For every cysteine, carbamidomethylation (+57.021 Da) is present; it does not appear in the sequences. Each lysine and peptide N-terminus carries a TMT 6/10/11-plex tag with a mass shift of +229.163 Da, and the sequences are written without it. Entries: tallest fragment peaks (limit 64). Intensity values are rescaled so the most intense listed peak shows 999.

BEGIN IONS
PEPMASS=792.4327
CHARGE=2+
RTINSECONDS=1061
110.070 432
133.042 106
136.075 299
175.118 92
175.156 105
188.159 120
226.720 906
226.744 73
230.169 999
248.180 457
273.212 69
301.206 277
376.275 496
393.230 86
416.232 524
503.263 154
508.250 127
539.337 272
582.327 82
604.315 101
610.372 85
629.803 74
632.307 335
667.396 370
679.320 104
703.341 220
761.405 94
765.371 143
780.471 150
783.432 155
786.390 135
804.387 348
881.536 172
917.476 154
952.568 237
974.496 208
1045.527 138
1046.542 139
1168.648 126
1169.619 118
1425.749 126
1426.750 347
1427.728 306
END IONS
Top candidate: AN[Deamidated]SEATLGAYK [0.99]
Modifications: deamidation on N2; Formula: C64[13C]8H116N14[15N]2O23; Monoisotopic mass: 1582.8608 Da; Mass error: -6.3 ppm; Intensity explained: 61%; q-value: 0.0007; Protein: Fructose-bisphosphate aldolase 6, cytosolic (FBA6, Q9SJQ9); Residues: 328-338; Protein's organism: Arabidopsis thaliana; Observed mass: 1582.851 Da
Peak identities: 230.17 cleaved tag; 416.23 b2; 376.28 y1; 667.40 y4; 804.39 b6; 632.31 b4; 136.08 immonium Y; 301.21 b1; 539.34 y2; 952.57 y7; 703.34 b5; 974.50 b8; 881.54 y6; 783.43 p-H2O^2; 503.26 b3; 917.48 b7; 780.47 y5; 1046.54 b9 M+1; 1045.53 b9; 786.39 b6-H2O; 1168.65 y9; 604.32 a4; 610.37 y3; 273.21 a1

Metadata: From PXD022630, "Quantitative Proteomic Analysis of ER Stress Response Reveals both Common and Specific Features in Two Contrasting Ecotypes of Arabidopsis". Taxonomy: Arabidopsis thaliana. The sample: material: whole seedlings. Cleavage enzyme: trypsin. Acquisition details: instrument Q Exactive, fragmentation HCD.